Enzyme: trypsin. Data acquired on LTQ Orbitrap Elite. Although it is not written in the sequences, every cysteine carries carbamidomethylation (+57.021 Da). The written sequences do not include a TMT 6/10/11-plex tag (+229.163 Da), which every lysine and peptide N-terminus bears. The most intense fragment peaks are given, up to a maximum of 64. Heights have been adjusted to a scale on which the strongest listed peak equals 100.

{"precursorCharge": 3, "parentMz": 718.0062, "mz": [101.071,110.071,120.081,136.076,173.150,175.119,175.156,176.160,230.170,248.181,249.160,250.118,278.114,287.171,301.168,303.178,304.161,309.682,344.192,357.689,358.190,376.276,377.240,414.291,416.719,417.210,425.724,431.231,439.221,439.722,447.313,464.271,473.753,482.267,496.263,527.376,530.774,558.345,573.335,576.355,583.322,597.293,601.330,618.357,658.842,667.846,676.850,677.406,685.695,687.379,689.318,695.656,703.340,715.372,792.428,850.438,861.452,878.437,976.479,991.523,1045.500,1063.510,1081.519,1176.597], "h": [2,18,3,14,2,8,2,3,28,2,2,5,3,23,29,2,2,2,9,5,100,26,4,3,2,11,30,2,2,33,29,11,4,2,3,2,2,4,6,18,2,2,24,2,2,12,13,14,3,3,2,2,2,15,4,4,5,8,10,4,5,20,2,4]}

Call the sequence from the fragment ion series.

With a charge of 3+, the precursor at m/z 718.0062 amounts to 2150.997 Da as a neutral molecule.

y series from the C-terminal end, starting value H2O + H+ (19.018):
y1 376.276: +357.258 = K(+229.16)
y2 447.313: +71.037 = A
y3 576.355: +129.042 = E
y4 677.406: +101.051 = T
y5 792.428: +115.022 = D
Remainder from the last y ion to MH+: 1359.58 = unidentified residues

b ladder (N-terminus first), start = proton (1.007):
b1 377.240: +376.233 = F with the terminal +229.16
b2 464.271: +87.031 = S
b3 601.330: +137.059 = H
b4 715.372: +114.042 = N
b5 878.437: +163.065 = Y
b6 991.523: +113.086 = L/I

From b 991.523, y 792.428 and the neutral mass: 369.06 = unidentified residues

Together the steps give FSHNYL[369.06 Da]DTEAK, with each open stretch written as its mass. Each L may be isoleucine.

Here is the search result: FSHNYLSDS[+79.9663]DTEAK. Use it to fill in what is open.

369.06: SDS[+79.9663], 369.057 by calculation
The peptide's calculated mass is 2150.993 Da.

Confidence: 0.95
Fragment annotation: 110.071 imm(H), 120.081 imm(F), 136.076 imm(Y), 230.170 intact tag, 250.118 internal NY-CO, 278.114 internal NY, 301.168 b3++, 358.190 b4++, 376.276 y1, 377.240 b1, 431.231 y6-H3PO4++, 439.722 b5++, 447.313 y2, 464.271 b2, 496.263 b6++, 530.774 b7-H2O++, 558.345 y3-H2O, 573.335 a3, 576.355 y3, 583.322 b3-H2O, 597.293 b8++, 601.330 b3, 677.406 y4, 687.379 a4, 689.318 b10-H3PO4++, 715.372 b4, 792.428 y5, 850.438 a5, 861.452 y6-H3PO4, 878.437 b5, 976.479 y7-H3PO4, 991.523 b6, 1063.510 y8-H3PO4, 1176.597 y9-H3PO4